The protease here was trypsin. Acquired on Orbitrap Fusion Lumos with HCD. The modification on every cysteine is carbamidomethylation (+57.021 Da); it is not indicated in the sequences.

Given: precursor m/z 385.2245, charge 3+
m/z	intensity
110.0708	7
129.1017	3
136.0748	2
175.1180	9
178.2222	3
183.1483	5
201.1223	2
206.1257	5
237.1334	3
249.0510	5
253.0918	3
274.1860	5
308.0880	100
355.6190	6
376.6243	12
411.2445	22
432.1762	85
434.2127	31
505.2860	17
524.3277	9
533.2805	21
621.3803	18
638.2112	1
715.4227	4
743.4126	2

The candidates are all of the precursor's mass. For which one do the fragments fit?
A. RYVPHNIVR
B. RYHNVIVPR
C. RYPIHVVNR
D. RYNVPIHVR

Chosen: D (RYNVPIHVR). Series b and y, matched ions: 2 for A, 1 for B, 1 for C and 9 for D.

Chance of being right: 99%
Peak assignments: y1+ +R (175.1180), y2+ +V (274.1860), y3+ +H (411.2445), y3++ (206.1257), y4+ +I (524.3277), y5+ +P (621.3803), b3+ +RYN (434.2127), b4+ +V (533.2805), b6+ +PI (743.4126), a4+ (505.2860), a6+ (715.4227), imm H (110.0708), imm Y (136.0748)